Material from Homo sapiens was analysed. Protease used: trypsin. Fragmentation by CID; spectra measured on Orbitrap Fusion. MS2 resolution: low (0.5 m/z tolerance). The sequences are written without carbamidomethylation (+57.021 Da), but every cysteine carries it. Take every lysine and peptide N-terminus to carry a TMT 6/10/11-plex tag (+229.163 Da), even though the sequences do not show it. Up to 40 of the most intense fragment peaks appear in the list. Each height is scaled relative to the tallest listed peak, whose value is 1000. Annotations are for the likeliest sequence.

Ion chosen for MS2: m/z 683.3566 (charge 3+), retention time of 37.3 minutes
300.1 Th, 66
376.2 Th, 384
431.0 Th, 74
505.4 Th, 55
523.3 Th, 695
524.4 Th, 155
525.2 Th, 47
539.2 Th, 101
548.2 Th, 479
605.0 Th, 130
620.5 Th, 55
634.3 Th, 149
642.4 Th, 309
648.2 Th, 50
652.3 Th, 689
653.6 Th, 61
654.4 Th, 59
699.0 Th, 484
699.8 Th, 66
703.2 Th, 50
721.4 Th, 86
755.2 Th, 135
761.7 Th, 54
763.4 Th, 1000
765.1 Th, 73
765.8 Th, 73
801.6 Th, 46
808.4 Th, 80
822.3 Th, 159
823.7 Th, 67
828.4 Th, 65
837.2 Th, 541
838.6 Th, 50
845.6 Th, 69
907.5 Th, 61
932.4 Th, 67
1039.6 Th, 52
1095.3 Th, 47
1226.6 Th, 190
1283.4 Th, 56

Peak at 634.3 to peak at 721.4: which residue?
Observed 87.1, residue mass 87.0, matched to serine (S).

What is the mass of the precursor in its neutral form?
Evaluating 3 × (m/z − 1.00728) gives 2047.048 Da.

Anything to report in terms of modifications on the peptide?
The answer is no.

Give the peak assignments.
y1 (376.2), y2 (523.3), y2 isotope (524.4), b7-18^2 (539.2), b7^2 (548.2), b8-18^2 (605.0), b3 (634.3), b9^2 (642.4), y3 (652.3), b10^2 (699.0), b4-18 (703.2), b4 (721.4), b11^2 (763.4), y5 (822.3), b12^2 (837.2), b6 (932.4), b8 (1226.6)

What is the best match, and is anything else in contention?
QEFSPNYMGLEFK - very high, 99%

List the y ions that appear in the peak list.
y1, y2, y3 and y5.